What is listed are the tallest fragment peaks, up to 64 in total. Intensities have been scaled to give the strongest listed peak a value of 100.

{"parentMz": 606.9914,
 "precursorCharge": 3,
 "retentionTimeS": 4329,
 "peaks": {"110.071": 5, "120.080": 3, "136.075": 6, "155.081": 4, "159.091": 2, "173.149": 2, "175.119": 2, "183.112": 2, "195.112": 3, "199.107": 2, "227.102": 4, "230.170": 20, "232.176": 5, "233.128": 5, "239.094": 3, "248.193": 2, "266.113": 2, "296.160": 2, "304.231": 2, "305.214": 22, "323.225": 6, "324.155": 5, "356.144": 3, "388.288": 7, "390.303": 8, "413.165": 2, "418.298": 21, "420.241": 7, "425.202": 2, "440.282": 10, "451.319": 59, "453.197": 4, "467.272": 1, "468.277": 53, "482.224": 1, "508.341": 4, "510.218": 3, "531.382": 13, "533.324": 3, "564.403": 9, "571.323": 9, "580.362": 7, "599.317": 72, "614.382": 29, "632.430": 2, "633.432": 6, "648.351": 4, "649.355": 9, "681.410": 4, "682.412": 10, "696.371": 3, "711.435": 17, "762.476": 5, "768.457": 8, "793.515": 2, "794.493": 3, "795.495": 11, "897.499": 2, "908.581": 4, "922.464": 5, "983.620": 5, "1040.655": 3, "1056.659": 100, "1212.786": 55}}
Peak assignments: 451.319 [y_1 +K[+304.2071]], 614.382 [y_2 +Y], 711.435 [y_3 +P], 768.457 [y_4 +G], 897.499 [y_5 +E], 468.277 [b_1 +[+304.2071]-Y], 599.317 [b_2 +M], 696.371 [b_3 +P], 922.464 [b_5 +PE], 440.282 [a_1], 571.323 [a_2], 324.155 [internal PPE], 356.144 [internal PEE], 413.165 [internal PEEG], 453.197 [internal PPEE], 510.218 [internal PPEEG], 136.075 [immonium Y], 305.214 [intact tag]
Match: [+304.2071]-YMPPEEGPYK[+304.2071]
Confidence: 99%
Chemical formula: C72[13C]14H129N13[15N]4O23S
Monoisotopic mass: 1817.9519 Da
Matched intensity: 45%
Cleavages seen: 8 of 9
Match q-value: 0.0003
Protein: Filamin-C (Flnc, Q8VHX6)
Taxon: Mus musculus
Residues the ladder does not order: P4-E5

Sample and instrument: Derived from Mus musculus. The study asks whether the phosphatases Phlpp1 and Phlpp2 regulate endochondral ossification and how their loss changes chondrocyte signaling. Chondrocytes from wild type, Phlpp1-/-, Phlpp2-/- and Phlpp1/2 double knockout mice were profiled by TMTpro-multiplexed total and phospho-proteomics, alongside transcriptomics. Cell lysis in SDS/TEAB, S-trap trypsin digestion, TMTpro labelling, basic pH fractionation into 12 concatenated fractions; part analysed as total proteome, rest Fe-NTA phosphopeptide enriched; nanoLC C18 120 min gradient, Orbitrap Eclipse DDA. The sample: material: chondrocytes; extract: total protein (unenriched); fraction: 02. Digest: trypsin.